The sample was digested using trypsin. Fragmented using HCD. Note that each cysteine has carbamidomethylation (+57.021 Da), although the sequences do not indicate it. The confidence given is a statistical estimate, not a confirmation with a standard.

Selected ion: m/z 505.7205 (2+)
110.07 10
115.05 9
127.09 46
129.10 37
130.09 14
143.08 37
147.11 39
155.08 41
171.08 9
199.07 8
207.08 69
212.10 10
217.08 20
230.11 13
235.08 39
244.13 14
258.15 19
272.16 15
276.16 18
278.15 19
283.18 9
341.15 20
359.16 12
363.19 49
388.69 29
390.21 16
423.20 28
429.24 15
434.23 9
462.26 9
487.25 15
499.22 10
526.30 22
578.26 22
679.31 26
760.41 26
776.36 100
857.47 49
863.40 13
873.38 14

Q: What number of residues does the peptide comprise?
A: 9 residues in total.

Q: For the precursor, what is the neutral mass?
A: The value is 1009.426 Da, the product of (m/z − 1.00728) and 2.

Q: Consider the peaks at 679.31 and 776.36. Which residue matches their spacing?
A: Between the peaks lies a gap of 97.05, matching proline (P), for which the residue mass is 97.05.

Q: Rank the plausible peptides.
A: M(ox)SPTGNEMK, secure

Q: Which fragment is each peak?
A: 776.36 = y7+, 207.08 = a2+, 235.08 = b2+, 147.11 = y1+, 129.10 = y1-H2O+, 388.69 = y7++, 423.20 = y8-H2O++, 679.31 = y6+, 578.26 = y5+, 278.15 = y2+, 130.09 = y1-NH3+, 863.40 = y8+, 499.22 = internal PTGNE, 171.08 = b2-CH4SO+

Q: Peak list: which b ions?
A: b2.

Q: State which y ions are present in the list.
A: y1, y2, y5, y6, y7 and y8.